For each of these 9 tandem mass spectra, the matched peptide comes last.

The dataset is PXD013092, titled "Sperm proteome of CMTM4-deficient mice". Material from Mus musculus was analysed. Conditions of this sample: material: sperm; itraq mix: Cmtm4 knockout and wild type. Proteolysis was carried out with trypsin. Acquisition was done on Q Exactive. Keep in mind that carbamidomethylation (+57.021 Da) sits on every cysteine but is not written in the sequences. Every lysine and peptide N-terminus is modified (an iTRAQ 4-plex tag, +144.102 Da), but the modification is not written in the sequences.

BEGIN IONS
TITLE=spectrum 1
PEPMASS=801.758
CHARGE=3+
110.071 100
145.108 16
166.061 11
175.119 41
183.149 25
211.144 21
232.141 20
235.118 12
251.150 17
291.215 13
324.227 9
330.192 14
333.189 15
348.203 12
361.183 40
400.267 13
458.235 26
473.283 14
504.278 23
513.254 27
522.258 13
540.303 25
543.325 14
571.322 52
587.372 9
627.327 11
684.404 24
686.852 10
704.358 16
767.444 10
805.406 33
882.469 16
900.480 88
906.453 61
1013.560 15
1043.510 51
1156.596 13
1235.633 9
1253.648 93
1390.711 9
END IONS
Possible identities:
#1 SEPILTDIHPLHTTAESLER (confidence 99%)
Explained intensity: 93%
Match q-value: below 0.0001
Marked peaks:
| m/z | ion |
|---|---|
| 175.119 | y1 |
| 504.278 | y4 |
| 704.358 | y6 |
| 805.406 | y7 |
| 906.453 | y8 |
| 1043.510 | y9 |
| 522.258 | y9++ |
| 1156.596 | y10 |
| 1253.648 | y11 |
| 627.327 | y11++ |
| 1390.711 | y12 |
| 232.141 | b1 |
| 361.183 | b2 |
| 458.235 | b3 |
| 571.322 | b4 |
| 684.404 | b5 |
| 900.480 | b7 |
| 1013.560 | b8 |
| 513.254 | y9-H2O++ |
| 1235.633 | y11-H2O |
| 686.852 | y12-H2O++ |
| 767.444 | b6-H2O |
| 882.469 | b7-H2O |
| 333.189 | a2 |
| 543.325 | a4 |
| 183.149 | int PI-CO |
| 211.144 | int PI |
| 235.118 | int HP |
| 251.150 | int IH |
| 324.227 | int PIL |
| 348.203 | int IHP |
| 540.303 | int PILTD |
| 110.071 | imm. H |
| 145.108 | tag ion |

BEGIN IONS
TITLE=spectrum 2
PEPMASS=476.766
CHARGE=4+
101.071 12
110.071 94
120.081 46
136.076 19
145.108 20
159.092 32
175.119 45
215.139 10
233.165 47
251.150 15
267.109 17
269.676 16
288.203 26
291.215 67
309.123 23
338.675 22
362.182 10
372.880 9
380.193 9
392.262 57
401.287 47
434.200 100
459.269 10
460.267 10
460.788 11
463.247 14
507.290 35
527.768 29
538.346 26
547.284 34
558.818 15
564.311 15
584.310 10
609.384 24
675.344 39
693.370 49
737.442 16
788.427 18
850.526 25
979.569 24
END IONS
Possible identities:
#1 SSDLQLHELQAHLLR (confidence 99%)
Explained intensity: 61%
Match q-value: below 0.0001
Marked peaks:
| m/z | ion |
|---|---|
| 175.119 | y1 |
| 288.203 | y2 |
| 401.287 | y3 |
| 538.346 | y4 |
| 269.676 | y4++ |
| 609.384 | y5 |
| 737.442 | y6 |
| 850.526 | y7 |
| 979.569 | y8 |
| 558.818 | y9++ |
| 372.880 | y9+++ |
| 434.200 | b3 |
| 547.284 | b4 |
| 675.344 | b5 |
| 788.427 | b6 |
| 463.247 | b7++ |
| 527.768 | b8++ |
| 584.310 | b9++ |
| 251.150 | int LH |
| 267.109 | int HE |
| 362.182 | int LHE-H2O |
| 380.193 | int LHE |
| 101.071 | imm. Q |
| 110.071 | imm. H |
| 145.108 | tag ion |

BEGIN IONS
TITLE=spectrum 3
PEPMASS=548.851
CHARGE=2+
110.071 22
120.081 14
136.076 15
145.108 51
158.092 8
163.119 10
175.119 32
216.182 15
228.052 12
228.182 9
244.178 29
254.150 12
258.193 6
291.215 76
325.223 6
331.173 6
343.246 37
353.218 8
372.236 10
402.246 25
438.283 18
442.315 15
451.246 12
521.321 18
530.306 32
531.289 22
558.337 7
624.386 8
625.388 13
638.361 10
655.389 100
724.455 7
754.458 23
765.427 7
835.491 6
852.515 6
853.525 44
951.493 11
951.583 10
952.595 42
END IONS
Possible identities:
#1 VVVPGVVGAR (confidence 99%)
Explained intensity: 51%
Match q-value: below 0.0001
Marked peaks:
| m/z | ion |
|---|---|
| 175.119 | y1 |
| 402.246 | y4 |
| 558.337 | y6 |
| 655.389 | y7 |
| 754.458 | y8 |
| 853.525 | y9 |
| 244.178 | b1 |
| 343.246 | b2 |
| 442.315 | b3 |
| 158.092 | y1-NH3 |
| 638.361 | y7-NH3 |
| 216.182 | a1 |
| 254.150 | int VPG |
| 353.218 | int VVPG |
| 145.108 | tag ion |

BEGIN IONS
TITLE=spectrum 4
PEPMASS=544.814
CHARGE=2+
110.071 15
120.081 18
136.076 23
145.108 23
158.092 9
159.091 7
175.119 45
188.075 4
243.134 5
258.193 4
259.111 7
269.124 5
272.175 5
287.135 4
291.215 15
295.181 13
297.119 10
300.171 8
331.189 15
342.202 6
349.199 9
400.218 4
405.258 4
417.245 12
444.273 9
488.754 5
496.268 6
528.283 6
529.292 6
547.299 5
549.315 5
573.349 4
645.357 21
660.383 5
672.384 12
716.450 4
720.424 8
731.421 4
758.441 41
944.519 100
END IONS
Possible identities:
#1 WLVELER (confidence 95%)
Explained intensity: 42%
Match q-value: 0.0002
Marked peaks:
| m/z | ion |
|---|---|
| 175.119 | y1 |
| 417.245 | y3 |
| 645.357 | y5 |
| 758.441 | y6 |
| 331.189 | b1 |
| 444.273 | b2 |
| 672.384 | b4 |
| 158.092 | y1-NH3 |
| 287.135 | y2-NH3 |
| 400.218 | y3-NH3 |
| 528.283 | y4-H2O |
| 342.202 | int LVE |
| 159.091 | imm. W |
| 145.108 | tag ion |

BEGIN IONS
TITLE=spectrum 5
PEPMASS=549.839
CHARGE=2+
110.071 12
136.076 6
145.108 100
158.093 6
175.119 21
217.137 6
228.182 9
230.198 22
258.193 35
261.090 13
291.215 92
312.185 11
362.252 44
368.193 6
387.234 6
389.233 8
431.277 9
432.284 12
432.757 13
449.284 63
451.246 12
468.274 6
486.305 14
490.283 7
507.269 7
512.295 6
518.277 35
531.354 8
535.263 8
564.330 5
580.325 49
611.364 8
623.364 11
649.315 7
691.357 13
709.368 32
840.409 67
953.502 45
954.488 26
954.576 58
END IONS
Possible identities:
#1 PAQAVVTLR (confidence 90%)
Explained intensity: 15%
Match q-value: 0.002
Marked peaks:
| m/z | ion |
|---|---|
| 175.119 | y1 |
| 512.295 | b4 |
| 611.364 | b5 |
| 158.093 | y1-NH3 |
| 145.108 | tag ion |

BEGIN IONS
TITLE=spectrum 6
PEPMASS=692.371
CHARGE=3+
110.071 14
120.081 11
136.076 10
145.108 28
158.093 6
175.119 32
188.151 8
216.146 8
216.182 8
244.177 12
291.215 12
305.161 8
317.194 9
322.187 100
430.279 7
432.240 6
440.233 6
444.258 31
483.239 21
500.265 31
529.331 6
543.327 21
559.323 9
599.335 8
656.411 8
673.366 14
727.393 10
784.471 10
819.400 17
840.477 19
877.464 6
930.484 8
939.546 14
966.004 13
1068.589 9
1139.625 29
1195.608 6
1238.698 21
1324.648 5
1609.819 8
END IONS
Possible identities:
#1 ATLENVTNLRPVGEDFR (confidence 99%)
Explained intensity: 48%
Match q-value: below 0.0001
Marked peaks:
| m/z | ion |
|---|---|
| 175.119 | y1 |
| 322.187 | y2 |
| 819.400 | y7 |
| 930.484 | y16++ |
| 216.146 | b1 |
| 317.194 | b2 |
| 430.279 | b3 |
| 559.323 | b4 |
| 673.366 | b5 |
| 877.464 | b15++ |
| 158.093 | y1-NH3 |
| 305.161 | y2-NH3 |
| 1238.698 | b10-H2O |
| 188.151 | a1 |
| 120.081 | imm. F |
| 145.108 | tag ion |

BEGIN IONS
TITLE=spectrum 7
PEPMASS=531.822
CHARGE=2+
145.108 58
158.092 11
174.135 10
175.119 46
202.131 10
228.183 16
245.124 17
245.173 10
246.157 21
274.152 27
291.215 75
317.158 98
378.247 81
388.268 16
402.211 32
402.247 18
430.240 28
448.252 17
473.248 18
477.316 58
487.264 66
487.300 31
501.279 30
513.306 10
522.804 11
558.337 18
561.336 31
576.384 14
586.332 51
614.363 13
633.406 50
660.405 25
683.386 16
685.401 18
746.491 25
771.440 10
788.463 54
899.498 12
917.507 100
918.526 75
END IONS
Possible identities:
#1 GDLGVVSK (confidence 99%)
Explained intensity: 51%
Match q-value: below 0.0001
Marked peaks:
| m/z | ion |
|---|---|
| 291.215 | y1 |
| 378.247 | y2 |
| 477.316 | y3 |
| 576.384 | y4 |
| 633.406 | y5 |
| 746.491 | y6 |
| 202.131 | b1 |
| 317.158 | b2 |
| 430.240 | b3 |
| 487.264 | b4 |
| 586.332 | b5 |
| 685.401 | b6 |
| 174.135 | a1 |
| 402.247 | a3 |
| 558.337 | a5 |
| 145.108 | tag ion |

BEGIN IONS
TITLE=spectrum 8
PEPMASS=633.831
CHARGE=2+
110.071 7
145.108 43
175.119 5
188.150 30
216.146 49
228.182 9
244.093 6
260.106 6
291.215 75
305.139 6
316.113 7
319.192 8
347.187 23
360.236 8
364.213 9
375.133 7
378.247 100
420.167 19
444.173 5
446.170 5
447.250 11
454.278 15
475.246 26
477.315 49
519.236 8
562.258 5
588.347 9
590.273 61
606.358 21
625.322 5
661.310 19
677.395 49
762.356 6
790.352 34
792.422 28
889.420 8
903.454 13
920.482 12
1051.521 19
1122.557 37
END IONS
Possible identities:
#1 AMQDAEVSK (confidence 99%)
Explained intensity: 86%
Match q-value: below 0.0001
Marked peaks:
| m/z | ion |
|---|---|
| 291.215 | y1 |
| 378.247 | y2 |
| 477.315 | y3 |
| 606.358 | y4 |
| 677.395 | y5 |
| 792.422 | y6 |
| 920.482 | y7 |
| 1051.521 | y8 |
| 216.146 | b1 |
| 347.187 | b2 |
| 475.246 | b3 |
| 590.273 | b4 |
| 661.310 | b5 |
| 790.352 | b6 |
| 889.420 | b7 |
| 360.236 | y2-H2O |
| 588.347 | y4-H2O |
| 903.454 | y7-NH3 |
| 188.150 | a1 |
| 319.192 | a2 |
| 447.250 | a3 |
| 762.356 | a6 |
| 625.322 | precursor-NH3++ |
| 244.093 | int QD |
| 260.106 | int MQ |
| 316.113 | int DAE |
| 375.133 | int MQD |
| 444.173 | int QDAE |
| 446.170 | int MQDA |
| 145.108 | tag ion |

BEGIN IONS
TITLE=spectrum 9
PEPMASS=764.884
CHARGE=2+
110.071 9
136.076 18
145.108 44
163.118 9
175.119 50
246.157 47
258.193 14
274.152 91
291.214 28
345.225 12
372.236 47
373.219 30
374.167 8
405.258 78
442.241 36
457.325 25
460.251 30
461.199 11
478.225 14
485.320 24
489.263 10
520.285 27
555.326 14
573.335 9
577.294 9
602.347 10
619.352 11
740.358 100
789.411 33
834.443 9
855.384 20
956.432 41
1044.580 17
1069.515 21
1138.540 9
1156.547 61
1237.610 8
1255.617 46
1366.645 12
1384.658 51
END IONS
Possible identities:
#1 EVSLTDYVSSER (confidence 99%)
Explained intensity: 67%
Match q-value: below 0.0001
Marked peaks:
| m/z | ion |
|---|---|
| 175.119 | y1 |
| 478.225 | y4 |
| 577.294 | y5 |
| 740.358 | y6 |
| 855.384 | y7 |
| 956.432 | y8 |
| 1069.515 | y9 |
| 1156.547 | y10 |
| 1255.617 | y11 |
| 274.152 | b1 |
| 373.219 | b2 |
| 460.251 | b3 |
| 573.335 | b4 |
| 789.411 | b6 |
| 374.167 | y3-NH3 |
| 461.199 | y4-NH3 |
| 1138.540 | y10-H2O |
| 1237.610 | y11-H2O |
| 442.241 | b3-H2O |
| 555.326 | b4-H2O |
| 246.157 | a1 |
| 345.225 | a2 |
| 136.076 | imm. Y |
| 145.108 | tag ion |